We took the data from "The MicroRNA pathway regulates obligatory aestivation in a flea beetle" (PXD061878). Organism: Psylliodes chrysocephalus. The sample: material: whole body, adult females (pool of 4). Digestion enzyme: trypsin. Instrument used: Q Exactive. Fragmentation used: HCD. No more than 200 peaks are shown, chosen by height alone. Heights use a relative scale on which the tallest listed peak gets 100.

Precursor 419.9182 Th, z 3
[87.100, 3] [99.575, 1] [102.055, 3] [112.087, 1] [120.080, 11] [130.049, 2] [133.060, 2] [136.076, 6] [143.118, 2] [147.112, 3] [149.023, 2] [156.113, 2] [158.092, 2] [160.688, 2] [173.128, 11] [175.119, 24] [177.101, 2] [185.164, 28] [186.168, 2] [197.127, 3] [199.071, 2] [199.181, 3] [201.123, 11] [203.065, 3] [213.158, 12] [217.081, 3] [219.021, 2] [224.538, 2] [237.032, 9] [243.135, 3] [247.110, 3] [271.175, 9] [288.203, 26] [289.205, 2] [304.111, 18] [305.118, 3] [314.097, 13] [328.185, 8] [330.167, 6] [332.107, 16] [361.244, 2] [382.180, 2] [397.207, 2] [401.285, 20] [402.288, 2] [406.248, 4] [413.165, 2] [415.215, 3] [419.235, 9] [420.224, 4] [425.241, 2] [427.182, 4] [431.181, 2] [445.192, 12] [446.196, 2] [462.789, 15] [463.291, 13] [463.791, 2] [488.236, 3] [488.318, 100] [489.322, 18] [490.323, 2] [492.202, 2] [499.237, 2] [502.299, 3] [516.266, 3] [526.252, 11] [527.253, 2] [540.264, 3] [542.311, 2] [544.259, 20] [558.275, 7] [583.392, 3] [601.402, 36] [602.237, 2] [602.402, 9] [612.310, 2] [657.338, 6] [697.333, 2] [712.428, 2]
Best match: LVDSEILSILR
ID confidence: very high
Elemental formula: C56H100N14O18
Monoisotopic mass: 1256.7340 Da
Mass error: -1.0 ppm
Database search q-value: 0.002
From protein: NADH dehydrogenase [ubiquinone] 1 beta subcomplex subunit 10 (PSYICH_LOCUS9742, A0A9P0D1Q4)
Position in protein: 77-87
Species: Psylliodes chrysocephalus
Stretches of unproven order: L1-V2
Annotation:
y(1) +R	175.119
y(2) +L	288.203
y(3) +I	401.285
y(4) +S	488.318
y(5) +L	601.402
b(2) +LV	213.158
b(3) +D	328.185
b(4) +S	415.215
b(5) +E	544.259
b(6) +I	657.338
y(1)-NH3	158.092
y(2)-NH3	271.175
y(5)-H2O	583.392
b(4)-H2O	397.207
b(5)-H2O	526.252
a(2)	185.164
a(5)	516.266
internal LS-CO	173.128
internal SE-H2O	199.071
internal LS	201.123
internal DS	203.065
internal SE	217.081
internal EI	243.135
internal DSE-H2O	314.097
internal SEI	330.167
internal DSE	332.107
internal DSEI	445.192
imm E	102.055
imm R-NH3	112.087
a(2) 13C	186.168
y(2) 13C	289.205
y(3) 13C	402.288
internal DSEI 13C	446.196
y(4) 13C	489.322
y(4) 13C2	490.323
b(5)-H2O 13C	527.253
y(5) 13C	602.402